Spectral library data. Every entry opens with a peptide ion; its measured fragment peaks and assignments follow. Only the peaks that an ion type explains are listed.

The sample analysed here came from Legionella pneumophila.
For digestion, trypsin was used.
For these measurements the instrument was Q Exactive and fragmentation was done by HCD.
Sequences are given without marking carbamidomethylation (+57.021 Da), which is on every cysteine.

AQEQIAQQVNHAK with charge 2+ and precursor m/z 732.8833
101.072   5.5 "immonium Q"
147.113   9.0 "y1"
183.077   31.2 "b2-NH3"
200.103   92.6 "b2"
218.150   15.2 "y2"
240.098   11.4 "int QE-H2O"
258.109   23.5 "int QE"
312.119   6.4 "b3-NH3"
329.146   25.9 "b3"
353.182   10.1 "int EQI-H2O"
355.209   18.2 "y3"
371.193   6.1 "int EQI"
386.168   8.0 "int QEQ"
440.178   10.8 "b4-NH3"
452.226   5.9 "y4-NH3"
457.205   28.3 "b4"
469.253   28.7 "y4"
542.294   10.4 "a5"
553.263   7.2 "b5-NH3"
568.321   19.4 "y5"
570.289   16.3 "b5"
679.353   7.1 "y6-NH3"
696.380   18.2 "y6"
807.411   13.4 "y7-NH3"
824.439   28.0 "y7"
878.449   16.9 "y8-NH3"
895.476   100.0 "y8"
991.535   7.2 "y9-NH3"
1008.560   41.7 "y9"
1119.599   9.8 "y10-NH3"
1136.619   16.0 "y10"
1248.636   5.9 "y11-NH3"
1265.662   23.4 "y11"
Match confidence: confident, 99%

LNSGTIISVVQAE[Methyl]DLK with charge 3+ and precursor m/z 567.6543
101.072   22.3 "immonium Q"
129.103   21.2 "y1-H2O"
147.113   30.2 "y1"
159.113   23.4 "int SV-CO"
187.108   24.4 "int SV"
199.181   20.5 "int II-CO"
227.176   42.9 "int II"
228.135   51.4 "b2"
260.197   55.6 "y2"
330.130   21.8 "int AE[Methyl]D"
375.224   29.6 "y3"
455.226   25.5 "b5-H2O"
518.283   27.4 "y4"
569.293   23.2 "b6-NH3"
586.320   32.7 "b6"
589.320   83.9 "y5"
699.369   24.5 "y6-H2O"
700.351   43.8 "y6-NH3"
717.380   84.4 "y6"
768.426   25.9 "b8-H2O"
816.448   100.0 "y7"
1002.549   39.0 "y9"
Match confidence: probable, 90%

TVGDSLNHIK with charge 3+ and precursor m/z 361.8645
110.072   10.0 "immonium H"
129.102   21.7 "y1-H2O"
130.086   10.6 "y1-NH3"
145.061   6.4 "int GD-CO"
147.113   20.9 "y1"
173.056   9.9 "int GD"
173.128   100.0 "a2"
201.123   12.3 "b2"
252.109   5.9 "int NH"
260.087   6.6 "int GDS"
260.197   6.9 "y2"
356.211   8.4 "y6++"
365.193   7.3 "int LNH"
397.256   5.3 "y3"
413.724   4.7 "y7++"
442.235   7.1 "y8++"
452.225   3.7 "int SLNH"
494.272   4.6 "y4-NH3"
511.299   17.0 "y4"
624.383   7.5 "y5"
711.415   12.3 "y6"
883.464   4.2 "y8"
Match confidence: confident, 99%

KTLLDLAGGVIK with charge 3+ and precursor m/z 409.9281
129.103   27.7 "y1-H2O"
130.087   10.3 "y1-NH3"
147.113   25.2 "y1"
201.124   7.3 "int LD-CO"
214.119   28.5 "int GGV"
215.139   6.1 "int TL"
229.119   6.0 "int LD"
242.187   5.7 "y2-H2O"
260.197   37.3 "y2"
285.156   18.5 "int AGGV"
327.203   7.4 "int GGVI"
342.203   5.8 "int LLD"
343.235   13.6 "b3"
416.287   12.1 "y4"
456.319   12.9 "b4"
473.309   100.0 "y5"
544.346   71.9 "y6"
553.336   16.3 "b5-H2O"
571.346   83.7 "b5"
656.435   5.7 "a6"
657.432   7.7 "y7"
666.420   8.4 "b6-H2O"
684.430   33.0 "b6"
Match confidence: confident, 99%

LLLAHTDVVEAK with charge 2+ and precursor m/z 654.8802
110.072   28.1 "immonium H"
129.102   45.2 "y1-H2O"
130.086   22.3 "y1-NH3"
147.113   40.0 "y1"
185.128   18.9 "int LA"
199.180   86.8 "a2"
218.150   78.9 "y2"
227.175   100.0 "b2"
229.118   18.1 "int VE"
329.182   20.8 "y3-H2O"
340.259   31.6 "b3"
449.735   42.4 "y8++"
485.253   28.1 "y9++"
541.796   51.2 "y10++"
598.337   21.8 "y11++"
761.404   48.3 "y7"
863.498   25.9 "b8"
898.463   61.9 "y8"
969.500   47.5 "y9"
1082.584   34.8 "y10"
Match confidence: confident, 99%